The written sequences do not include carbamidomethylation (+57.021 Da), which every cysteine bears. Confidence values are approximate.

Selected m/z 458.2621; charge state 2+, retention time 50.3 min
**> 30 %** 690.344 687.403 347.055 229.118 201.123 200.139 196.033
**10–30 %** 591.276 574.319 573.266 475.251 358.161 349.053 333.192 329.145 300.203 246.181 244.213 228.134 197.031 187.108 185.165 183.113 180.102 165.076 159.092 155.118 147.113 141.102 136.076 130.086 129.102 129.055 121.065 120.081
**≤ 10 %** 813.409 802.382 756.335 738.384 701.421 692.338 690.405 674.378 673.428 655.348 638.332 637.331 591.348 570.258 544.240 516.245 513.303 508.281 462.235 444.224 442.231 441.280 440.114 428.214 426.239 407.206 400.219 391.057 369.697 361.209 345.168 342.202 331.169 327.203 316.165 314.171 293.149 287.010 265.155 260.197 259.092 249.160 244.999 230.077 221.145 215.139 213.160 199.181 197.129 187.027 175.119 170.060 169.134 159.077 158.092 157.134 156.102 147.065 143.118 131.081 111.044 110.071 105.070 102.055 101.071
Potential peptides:
1) DLLVNDVK 99%
Modified residues: none | Monoisotopic mass: 914.5073 Da | Precursor mass error: +2.6 ppm | Intensity explained: 29% | Bonds covered: 6 of 7 | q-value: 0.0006 | Protein: AP complex subunit beta (EHI_023600, A0A8U0WPZ3) | Location: 315-322 | Protein's organism: Entamoeba histolytica | Precursor neutral mass: 914.510 Da
Peak annotations:
147.113  y1
246.181  y2
361.209  y3
475.251  y4
574.319  y5
687.403  y6
229.118  b2
342.202  b3
129.102  y1-H2O
130.086  y1-NH3
201.123  a2
329.145  int. VND
428.214  int. VNDV
442.231  int. LVND
Probably co-isolated: NIVEEWK (2+, m/z 459.24): b2 228.134, b3 327.203, y2 333.192, y3 462.235, y4 591.276, y5 690.344

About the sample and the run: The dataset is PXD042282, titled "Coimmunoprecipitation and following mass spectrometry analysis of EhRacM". Species sampled: Entamoeba histolytica HM-1:IMSS. Sample details: strain: HM-1:IMSS; material: trophozoites; genotype: empty vector (pEhEx-HA mock); treatment: DSP crosslinking; medium: BIS medium; extract: anti-HA co-immunoprecipitation eluate. enzyme=trypsin. Tandem mass spectra were obtained on Orbitrap Fusion Lumos.